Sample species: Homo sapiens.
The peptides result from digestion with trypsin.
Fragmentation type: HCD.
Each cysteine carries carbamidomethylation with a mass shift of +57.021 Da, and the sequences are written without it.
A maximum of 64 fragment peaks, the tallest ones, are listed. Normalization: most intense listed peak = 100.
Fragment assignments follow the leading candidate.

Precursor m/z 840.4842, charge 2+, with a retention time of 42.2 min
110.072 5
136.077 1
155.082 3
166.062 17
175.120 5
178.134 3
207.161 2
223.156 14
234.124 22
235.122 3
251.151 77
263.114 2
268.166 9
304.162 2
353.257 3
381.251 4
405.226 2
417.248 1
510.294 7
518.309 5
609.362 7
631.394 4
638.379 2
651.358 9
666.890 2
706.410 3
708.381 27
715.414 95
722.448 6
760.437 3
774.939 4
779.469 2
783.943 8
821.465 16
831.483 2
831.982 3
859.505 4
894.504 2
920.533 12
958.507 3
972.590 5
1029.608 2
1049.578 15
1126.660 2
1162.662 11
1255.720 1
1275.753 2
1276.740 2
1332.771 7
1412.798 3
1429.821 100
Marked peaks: y13+ (1429.821), y13++ (715.414), b2+ (251.151), y6+ (708.381), y7+ (821.465), y9+ (1049.578), a2+ (223.156), y8+ (920.533), y10+ (1162.662), y5+ (651.358), int(PGL) (268.166), y14++ (783.943), int(PGLLEV) (609.362), y12+ (1332.771), int(PGLLE) (510.294), b9+ (972.590), y1+ (175.120), immonium H (110.072), b5+ (518.309), y14-H2O++ (774.939), int(PGLL) (381.251), b6+ (631.394), b8+ (859.505), y13-H2O++ (706.410), int(PG) (155.082), precursor-H2O++ isotope (831.982), y13-NH3+ (1412.798), b7+ (760.437), y11+ (1275.753), y2+ (304.162), b10+ (1029.608), b4+ (405.226), precursor-H2O++ (831.483), y12++ (666.890), y11++ (638.379), b11+ (1126.660), y3+ (417.248)
Candidate: LHPGLLEVLGPHLER, near certain, 99%
Modifications: none | Elemental formula: C77H126N22O20 | Calculated mass: 1678.9519 Da | Precursor error: +1.2 ppm | Intensity explained: 87% | Bonds covered: 14 of 14 | Protein: Torsin-3A (TOR3A, Q9H497) | Residues: 240-254 | Species: Homo sapiens | Observed mass: 1678.954 Da | Order taken from the database: none